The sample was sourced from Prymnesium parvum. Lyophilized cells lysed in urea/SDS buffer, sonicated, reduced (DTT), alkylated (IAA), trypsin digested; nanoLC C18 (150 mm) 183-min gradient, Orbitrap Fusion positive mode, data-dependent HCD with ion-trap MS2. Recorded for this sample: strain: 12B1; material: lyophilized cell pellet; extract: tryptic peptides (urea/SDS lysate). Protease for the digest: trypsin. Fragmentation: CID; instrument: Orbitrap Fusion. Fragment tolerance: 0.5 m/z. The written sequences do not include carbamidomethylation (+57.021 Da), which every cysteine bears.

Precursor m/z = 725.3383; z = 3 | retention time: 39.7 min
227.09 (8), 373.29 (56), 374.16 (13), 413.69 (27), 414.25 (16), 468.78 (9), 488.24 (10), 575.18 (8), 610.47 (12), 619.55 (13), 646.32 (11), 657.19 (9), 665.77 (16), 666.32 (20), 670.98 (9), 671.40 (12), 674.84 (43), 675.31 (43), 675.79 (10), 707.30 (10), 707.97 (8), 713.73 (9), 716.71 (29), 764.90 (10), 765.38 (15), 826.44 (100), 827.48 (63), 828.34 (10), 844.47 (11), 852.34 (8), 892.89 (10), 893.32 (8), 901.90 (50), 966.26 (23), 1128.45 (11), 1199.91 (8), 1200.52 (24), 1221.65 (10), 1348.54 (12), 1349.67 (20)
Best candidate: GSVEDSASTEKEQPDAAVPEK - firm, 99%
PTMs: none; Formula: C89H144N24O39; Monoisotopic mass: 2173.0023 Da; Precursor mass error: -4.2 ppm; Species: Prymnesium parvum; Precursor neutral mass: 2172.993 Da
Ions assigned: 227.09 (b3-NH3), 373.29 (y3), 374.16 (y3 13C), 413.69 (y8(2+)), 488.24 (b5), 575.18 (b6), 646.32 (b7), 665.77 (b13-H2O(2+)), 670.98 (y12(2+)), 674.84 (b13(2+)), 764.90 (y14(2+)), 826.44 (y8), 827.48 (y8 13C), 852.34 (b17(2+)), 901.90 (y17(2+) or b18(2+)), 966.26 (y18(2+)), 1348.54 (b13)